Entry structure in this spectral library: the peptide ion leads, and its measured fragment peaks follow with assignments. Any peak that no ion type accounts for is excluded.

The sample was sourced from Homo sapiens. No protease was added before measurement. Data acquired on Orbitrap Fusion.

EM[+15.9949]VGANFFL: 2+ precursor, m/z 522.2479
86.096/117 "imm. L/I"
120.081/999 "imm. F"
132.102/97 "y1"
243.109/19 "internal-GAN"
259.075/68 "b2-H2O"
277.086/49 "b2"
279.171/129 "y2"
342.178/19 "internal-VGAN"
358.144/34 "b3-H2O"
376.154/17 "b3"
390.178/19 "internal-GANF"
415.166/75 "b4-H2O"
486.202/37 "b5-H2O"
504.211/28 "b5"
600.244/15 "b6-H2O"
601.232/20 "b6-NH3"
618.256/117 "b6"
701.325/58 "b7-CH4SO"
737.329/33 "a7"
747.313/122 "b7-H2O"
748.304/95 "b7-NH3"
765.324/685 "b7"
848.389/18 "b8-CH4SO"
895.368/40 "b8-NH3"
912.394/306 "b8"
1043.490/29 "precursor"
How sure: firm, 99%

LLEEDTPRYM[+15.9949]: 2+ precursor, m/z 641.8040
199.181/85 "a2"
227.176/49 "b2"
356.218/11 "b3"
518.273/31 "y4-CH4SO"
582.272/101 "y4"
619.320/23 "y5-CH4SO"
683.318/56 "y5"
701.336/23 "b6"
734.347/31 "y6-CH4SO"
798.347/60 "y6"
863.390/59 "y7-CH4SO"
909.376/12 "y7-H2O"
927.387/96 "y7"
992.431/77 "y8-CH4SO"
1038.419/28 "y8-H2O"
1056.429/219 "y8"
1169.511/20 "y9"
1282.599/999 "precursor"
How sure: firm, 99%